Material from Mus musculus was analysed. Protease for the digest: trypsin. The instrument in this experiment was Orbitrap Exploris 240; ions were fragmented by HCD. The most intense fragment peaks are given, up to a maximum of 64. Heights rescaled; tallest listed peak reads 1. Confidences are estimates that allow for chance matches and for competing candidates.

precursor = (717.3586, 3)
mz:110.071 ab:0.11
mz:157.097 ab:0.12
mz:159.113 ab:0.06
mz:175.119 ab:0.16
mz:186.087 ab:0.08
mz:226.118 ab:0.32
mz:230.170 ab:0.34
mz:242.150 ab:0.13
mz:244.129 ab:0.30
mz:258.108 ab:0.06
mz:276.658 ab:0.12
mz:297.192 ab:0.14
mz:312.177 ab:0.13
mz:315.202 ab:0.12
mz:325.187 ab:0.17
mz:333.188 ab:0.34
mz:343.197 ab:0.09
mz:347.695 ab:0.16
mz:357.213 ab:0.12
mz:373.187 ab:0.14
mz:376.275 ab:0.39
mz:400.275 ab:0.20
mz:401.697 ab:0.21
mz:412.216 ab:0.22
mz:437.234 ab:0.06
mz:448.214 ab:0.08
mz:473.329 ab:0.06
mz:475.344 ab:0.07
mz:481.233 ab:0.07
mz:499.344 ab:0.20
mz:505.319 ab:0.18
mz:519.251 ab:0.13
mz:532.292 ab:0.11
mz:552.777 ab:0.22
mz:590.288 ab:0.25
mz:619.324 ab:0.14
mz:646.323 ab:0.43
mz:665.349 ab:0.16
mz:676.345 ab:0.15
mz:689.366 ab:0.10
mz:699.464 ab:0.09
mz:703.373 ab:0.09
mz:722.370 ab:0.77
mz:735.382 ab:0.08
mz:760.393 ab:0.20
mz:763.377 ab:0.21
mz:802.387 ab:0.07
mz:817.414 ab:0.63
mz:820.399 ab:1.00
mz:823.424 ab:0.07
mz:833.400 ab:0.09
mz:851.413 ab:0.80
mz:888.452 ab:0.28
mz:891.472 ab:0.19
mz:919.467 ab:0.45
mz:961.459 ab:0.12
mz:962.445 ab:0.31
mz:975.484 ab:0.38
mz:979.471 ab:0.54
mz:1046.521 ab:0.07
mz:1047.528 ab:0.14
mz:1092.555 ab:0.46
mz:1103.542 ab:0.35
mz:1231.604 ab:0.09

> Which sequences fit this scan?
* (tmt)-AGSSSGSGVQGASAGGLAADASR - confident

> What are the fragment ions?
175.119 (y1); 186.087 (int AGG); 226.118 (int SGV-H2O); 230.170 (cleaved tag); 242.150 (int GLA); 244.129 (int SGV); 258.108 (int AAD); 333.188 (y3); 448.214 (y4); 519.251 (y5); 532.292 (b4); 590.288 (y6); 619.324 (b5); 676.345 (b6); 703.373 (y7); 735.382 (a7); 760.393 (y8); 763.377 (b7); 802.387 (b8-H2O); 817.414 (y9); 820.399 (b8); 888.452 (y10); 891.472 (a9); 919.467 (b9); 975.484 (y11); 1046.521 (y12); 1047.528 (b10); 1103.542 (y13); 1231.604 (y14)

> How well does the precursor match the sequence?
Calc. m/z 717.3594, error -1.1 ppm.

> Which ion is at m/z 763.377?
m/z 763.377 is labelled b7, which refers to the first 7 residues (AGSSSGS), charge 1+.

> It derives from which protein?
Filaggrin (Flg, P11088), residues 47 to 69.

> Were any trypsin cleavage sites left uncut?
Count: 0.